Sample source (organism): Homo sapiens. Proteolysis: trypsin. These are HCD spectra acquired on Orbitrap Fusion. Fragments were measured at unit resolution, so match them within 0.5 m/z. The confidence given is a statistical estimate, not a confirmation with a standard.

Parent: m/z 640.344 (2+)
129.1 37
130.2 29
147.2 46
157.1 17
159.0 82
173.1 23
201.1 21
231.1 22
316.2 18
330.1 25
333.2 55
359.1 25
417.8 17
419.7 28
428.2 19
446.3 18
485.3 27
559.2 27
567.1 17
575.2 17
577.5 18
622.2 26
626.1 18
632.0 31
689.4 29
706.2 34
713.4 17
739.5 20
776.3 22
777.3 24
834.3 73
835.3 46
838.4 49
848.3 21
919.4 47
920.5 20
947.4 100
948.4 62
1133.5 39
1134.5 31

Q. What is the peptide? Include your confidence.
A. RSDSLFQLWK
Chance of being right: 0.99

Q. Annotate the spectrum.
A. 147.2 is y1 +K, 333.2 is y2 +W, 359.1 is b3 +RSD, 559.2 is b5 +SL, 706.2 is b6 +F, 947.4 is b8 +QL, 1133.5 is b9 +W, 129.1 is a1 or y1-H2O, 417.8 is y6 2+ or b7 2+, 428.2 is y3-H2O or b4-H2O, 446.3 is y3 or b4, 834.3 is y6 or b7, 159.0 is Imm-W, 948.4 is b8 isotope, 1134.5 is b9 isotope